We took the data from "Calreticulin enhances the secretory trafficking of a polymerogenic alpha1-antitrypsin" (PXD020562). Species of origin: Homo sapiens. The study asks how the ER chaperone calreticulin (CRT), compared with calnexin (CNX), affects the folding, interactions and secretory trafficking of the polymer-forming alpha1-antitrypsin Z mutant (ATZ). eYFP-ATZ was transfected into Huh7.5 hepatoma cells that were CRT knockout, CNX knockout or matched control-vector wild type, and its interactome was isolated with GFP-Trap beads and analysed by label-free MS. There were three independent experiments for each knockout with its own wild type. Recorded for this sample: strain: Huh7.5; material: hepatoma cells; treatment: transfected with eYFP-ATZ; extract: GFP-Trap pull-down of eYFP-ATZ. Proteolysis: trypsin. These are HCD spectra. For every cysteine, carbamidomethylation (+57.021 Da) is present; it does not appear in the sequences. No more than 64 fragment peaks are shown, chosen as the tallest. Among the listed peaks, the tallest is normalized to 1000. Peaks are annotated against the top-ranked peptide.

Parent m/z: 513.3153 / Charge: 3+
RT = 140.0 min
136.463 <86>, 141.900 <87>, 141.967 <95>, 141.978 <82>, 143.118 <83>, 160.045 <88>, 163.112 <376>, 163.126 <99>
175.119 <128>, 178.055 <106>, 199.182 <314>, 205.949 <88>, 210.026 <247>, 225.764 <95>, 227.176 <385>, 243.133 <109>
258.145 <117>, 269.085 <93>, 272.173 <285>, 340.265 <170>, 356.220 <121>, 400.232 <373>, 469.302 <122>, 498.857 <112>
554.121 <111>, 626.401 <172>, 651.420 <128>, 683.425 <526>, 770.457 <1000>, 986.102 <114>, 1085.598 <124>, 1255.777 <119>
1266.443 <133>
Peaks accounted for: y(1) (175.119), y(2) (272.173), y(3) (400.232), y(5) (626.401), y(6) (683.425), y(7) (770.457), y(10) (1085.598), b(2) (227.176), b(3) (340.265), a(2) (199.182), int LE (243.133), int SGL (258.145), int LLE (356.220), int LLLE (469.302)
Likeliest peptide: LLLLESVSGLLQPR
Confidence: almost certain, 99%
Other contenders: none close
Monoisotopic mass: 1536.9239 Da | Mass error: +0.1 ppm | Backbone bonds with an ion: 9 of 13 | From protein: Proline-, glutamic acid- and leucine-rich protein 1 (PELP1, Q8IZL8) | Position in protein: 35-48 | Taxon: Homo sapiens | Measured neutral mass: 1536.924 Da